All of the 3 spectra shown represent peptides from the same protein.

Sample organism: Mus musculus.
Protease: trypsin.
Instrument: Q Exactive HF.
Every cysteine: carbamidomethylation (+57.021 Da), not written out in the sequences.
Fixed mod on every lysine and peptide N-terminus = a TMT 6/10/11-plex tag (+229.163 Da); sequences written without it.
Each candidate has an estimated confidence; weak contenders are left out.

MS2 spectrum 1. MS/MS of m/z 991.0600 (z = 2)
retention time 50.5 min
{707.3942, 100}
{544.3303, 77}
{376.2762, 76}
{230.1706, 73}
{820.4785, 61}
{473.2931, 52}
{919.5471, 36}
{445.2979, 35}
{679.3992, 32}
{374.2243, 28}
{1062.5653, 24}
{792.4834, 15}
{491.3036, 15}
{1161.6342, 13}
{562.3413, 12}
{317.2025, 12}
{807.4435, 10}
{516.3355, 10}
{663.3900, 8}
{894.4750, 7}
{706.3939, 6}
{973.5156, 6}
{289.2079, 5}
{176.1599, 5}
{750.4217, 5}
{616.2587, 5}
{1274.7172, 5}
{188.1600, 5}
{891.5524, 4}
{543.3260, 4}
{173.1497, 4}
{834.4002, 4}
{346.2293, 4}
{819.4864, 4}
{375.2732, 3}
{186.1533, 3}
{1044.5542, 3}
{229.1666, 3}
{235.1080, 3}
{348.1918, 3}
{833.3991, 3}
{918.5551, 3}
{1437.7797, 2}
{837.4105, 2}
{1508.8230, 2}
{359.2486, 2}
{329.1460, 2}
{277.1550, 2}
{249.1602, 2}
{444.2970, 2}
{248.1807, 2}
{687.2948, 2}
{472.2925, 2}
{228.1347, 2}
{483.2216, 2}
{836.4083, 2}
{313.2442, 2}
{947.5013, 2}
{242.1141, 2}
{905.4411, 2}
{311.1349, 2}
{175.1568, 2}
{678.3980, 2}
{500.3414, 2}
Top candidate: SGVAYIVAPSGSTADK
Reliability: secure
Peak identities:
{707.3942, 100} (b5)
{544.3303, 77} (b4)
{376.2762, 76} (y1)
{230.1706, 73} (intact tag)
{820.4785, 61} (b6)
{473.2931, 52} (b3)
{919.5471, 36} (b7)
{445.2979, 35} (a3)
{679.3992, 32} (a5)
{374.2243, 28} (b2)
{1062.5653, 24} (y9)
{792.4834, 15} (a6)
{491.3036, 15} (y2)
{1161.6342, 13} (y10)
{562.3413, 12} (y3)
{317.2025, 12} (b1)
{807.4435, 10} (y6)
{516.3355, 10} (a4)
{663.3900, 8} (y4)
{894.4750, 7} (y7)
{706.3939, 6} (?)
{973.5156, 6} (y8-H2O)
{289.2079, 5} (a1)
{176.1599, 5} (?)
{750.4217, 5} (y5)
{616.2587, 5} (?)
{1274.7172, 5} (y11)
{188.1600, 5} (?)
{891.5524, 4} (a7)
{543.3260, 4} (?)
{173.1497, 4} (?)
{834.4002, 4} (?)
{346.2293, 4} (a2)
{819.4864, 4} (?)
{375.2732, 3} (?)
{186.1533, 3} (?)
{1044.5542, 3} (y9-H2O)
{229.1666, 3} (?)
{235.1080, 3} (int AY)
{348.1918, 3} (int AYI)
{833.3991, 3} (?)
{918.5551, 3} (?)
{1437.7797, 2} (y12)
{837.4105, 2} (?)
{1508.8230, 2} (y13)
{359.2486, 2} (y1-NH3)
{329.1460, 2} (int PSGS)
{277.1550, 2} (int YI)
{249.1602, 2} (int YI-CO)
{444.2970, 2} (?)
{248.1807, 2} (?)
{687.2948, 2} (?)
{472.2925, 2} (?)
{228.1347, 2} (int GVA)
{483.2216, 2} (?)
{836.4083, 2} (?)
{313.2442, 2} (?)
{947.5013, 2} (?)
{242.1141, 2} (int PSG)
{905.4411, 2} (?)
{311.1349, 2} (?)
{175.1568, 2} (?)
{678.3980, 2} (?)
{500.3414, 2} (?)

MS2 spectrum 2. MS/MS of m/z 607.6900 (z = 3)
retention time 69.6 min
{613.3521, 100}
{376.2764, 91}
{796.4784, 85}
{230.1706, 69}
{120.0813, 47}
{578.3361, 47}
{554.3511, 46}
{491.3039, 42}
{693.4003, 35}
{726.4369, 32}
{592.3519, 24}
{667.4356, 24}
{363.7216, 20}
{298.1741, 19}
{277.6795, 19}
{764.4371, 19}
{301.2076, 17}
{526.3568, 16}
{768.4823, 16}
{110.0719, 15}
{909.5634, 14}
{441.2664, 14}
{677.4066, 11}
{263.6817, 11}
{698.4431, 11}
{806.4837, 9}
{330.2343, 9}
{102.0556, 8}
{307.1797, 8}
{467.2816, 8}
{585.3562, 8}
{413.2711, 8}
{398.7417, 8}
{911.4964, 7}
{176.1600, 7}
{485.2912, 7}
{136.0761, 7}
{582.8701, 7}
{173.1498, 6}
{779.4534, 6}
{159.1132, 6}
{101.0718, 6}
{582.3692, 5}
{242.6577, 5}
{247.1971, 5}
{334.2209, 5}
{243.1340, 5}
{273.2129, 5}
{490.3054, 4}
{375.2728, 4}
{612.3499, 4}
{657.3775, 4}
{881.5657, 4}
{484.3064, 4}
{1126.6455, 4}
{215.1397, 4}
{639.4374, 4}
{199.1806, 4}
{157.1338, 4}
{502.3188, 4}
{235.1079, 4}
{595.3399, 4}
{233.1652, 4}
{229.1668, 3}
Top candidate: APSQLALFSVSDK
Reliability: secure
Peak identities:
{613.3521, 100} (b4)
{376.2764, 91} (y1)
{796.4784, 85} (?)
{230.1706, 69} (intact tag)
{120.0813, 47} (F immonium)
{578.3361, 47} (y3)
{554.3511, 46} (?)
{491.3039, 42} (y2)
{693.4003, 35} (?)
{726.4369, 32} (b5)
{592.3519, 24} (?)
{667.4356, 24} (?)
{363.7216, 20} (?)
{298.1741, 19} (?)
{277.6795, 19} (?)
{764.4371, 19} (y5)
{301.2076, 17} (b1)
{526.3568, 16} (?)
{768.4823, 16} (?)
{110.0719, 15} (?)
{909.5634, 14} (?)
{441.2664, 14} (?)
{677.4066, 11} (y4)
{263.6817, 11} (?)
{698.4431, 11} (a5)
{806.4837, 9} (?)
{330.2343, 9} (?)
{102.0556, 8} (?)
{307.1797, 8} (?)
{467.2816, 8} (b3-H2O)
{585.3562, 8} (a4)
{413.2711, 8} (?)
{398.7417, 8} (?)
{911.4964, 7} (?)
{176.1600, 7} (?)
{485.2912, 7} (b3)
{136.0761, 7} (?)
{582.8701, 7} (?)
{173.1498, 6} (?)
{779.4534, 6} (?)
{159.1132, 6} (?)
{101.0718, 6} (Q immonium)
{582.3692, 5} (?)
{242.6577, 5} (?)
{247.1971, 5} (?)
{334.2209, 5} (?)
{243.1340, 5} (?)
{273.2129, 5} (a1)
{490.3054, 4} (?)
{375.2728, 4} (?)
{612.3499, 4} (?)
{657.3775, 4} (?)
{881.5657, 4} (?)
{484.3064, 4} (?)
{1126.6455, 4} (b9-H2O)
{215.1397, 4} (?)
{639.4374, 4} (?)
{199.1806, 4} (?)
{157.1338, 4} (?)
{502.3188, 4} (?)
{235.1079, 4} (int FS)
{595.3399, 4} (b4-H2O)
{233.1652, 4} (?)
{229.1668, 3} (?)

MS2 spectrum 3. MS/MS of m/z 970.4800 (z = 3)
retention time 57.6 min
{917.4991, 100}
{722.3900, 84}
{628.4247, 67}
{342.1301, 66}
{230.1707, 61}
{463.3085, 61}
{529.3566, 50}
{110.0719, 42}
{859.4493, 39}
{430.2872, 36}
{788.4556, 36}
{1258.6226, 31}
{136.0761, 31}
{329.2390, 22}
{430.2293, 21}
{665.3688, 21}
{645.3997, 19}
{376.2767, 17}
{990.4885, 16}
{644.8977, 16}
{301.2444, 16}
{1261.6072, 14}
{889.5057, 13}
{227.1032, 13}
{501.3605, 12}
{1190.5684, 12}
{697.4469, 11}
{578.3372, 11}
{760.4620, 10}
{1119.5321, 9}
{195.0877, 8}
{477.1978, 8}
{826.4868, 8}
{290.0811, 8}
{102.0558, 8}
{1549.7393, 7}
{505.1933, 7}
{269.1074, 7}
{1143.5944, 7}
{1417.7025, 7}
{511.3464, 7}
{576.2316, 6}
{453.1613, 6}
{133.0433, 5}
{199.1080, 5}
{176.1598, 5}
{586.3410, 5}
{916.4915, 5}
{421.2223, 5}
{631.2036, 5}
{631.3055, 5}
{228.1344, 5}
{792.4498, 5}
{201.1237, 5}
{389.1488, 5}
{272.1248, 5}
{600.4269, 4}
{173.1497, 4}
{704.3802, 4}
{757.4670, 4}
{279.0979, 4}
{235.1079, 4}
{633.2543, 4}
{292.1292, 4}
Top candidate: VTVVCEPEDYAGVAAEMHGSDSK
Reliability: secure
Peak identities:
{917.4991, 100} (b6)
{722.3900, 84} (y5)
{628.4247, 67} (b4)
{342.1301, 66} (int PED)
{230.1707, 61} (intact tag)
{463.3085, 61} (y2)
{529.3566, 50} (b3)
{110.0719, 42} (H immonium)
{859.4493, 39} (y6)
{430.2872, 36} (b2)
{788.4556, 36} (b5)
{1258.6226, 31} (b9)
{136.0761, 31} (Y immonium)
{329.2390, 22} (b1)
{430.2293, 21} (y6++)
{665.3688, 21} (y4)
{645.3997, 19} (?)
{376.2767, 17} (y1)
{990.4885, 16} (y7)
{644.8977, 16} (?)
{301.2444, 16} (a1)
{1261.6072, 14} (y10)
{889.5057, 13} (a6)
{227.1032, 13} (int EP)
{501.3605, 12} (a3)
{1190.5684, 12} (y9)
{697.4469, 11} (?)
{578.3372, 11} (y3)
{760.4620, 10} (a5)
{1119.5321, 9} (y8)
{195.0877, 8} (int HG)
{477.1978, 8} (?)
{826.4868, 8} (?)
{290.0811, 8} (int CE)
{102.0558, 8} (E immonium)
{1549.7393, 7} (b12)
{505.1933, 7} (int PEDY)
{269.1074, 7} (int MH)
{1143.5944, 7} (b8)
{1417.7025, 7} (y12)
{511.3464, 7} (b3-H2O)
{576.2316, 6} (int PEDYA)
{453.1613, 6} (?)
{133.0433, 5} (C(cam) immonium)
{199.1080, 5} (int EP-CO)
{176.1598, 5} (?)
{586.3410, 5} (?)
{916.4915, 5} (?)
{421.2223, 5} (y6-H2O++)
{631.2036, 5} (?)
{631.3055, 5} (y10++)
{228.1344, 5} (int AGV)
{792.4498, 5} (?)
{201.1237, 5} (int TV)
{389.1488, 5} (int VCE)
{272.1248, 5} (int AAE)
{600.4269, 4} (a4)
{173.1497, 4} (?)
{704.3802, 4} (y5-H2O)
{757.4670, 4} (?)
{279.0979, 4} (int DY)
{235.1079, 4} (int YA)
{633.2543, 4} (int PEDYAG)
{292.1292, 4} (int YAG)

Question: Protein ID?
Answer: Bifunctional purine biosynthesis protein ATIC (Atic, Q9CWJ9).

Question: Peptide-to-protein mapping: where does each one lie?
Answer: APSQLALFSVSDK (2-14), VTVVCEPEDYAGVAAEMHGSDSK (142-164), SGVAYIVAPSGSTADK (554-569).

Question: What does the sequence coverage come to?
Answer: 52 of 592 residues, which is 9%.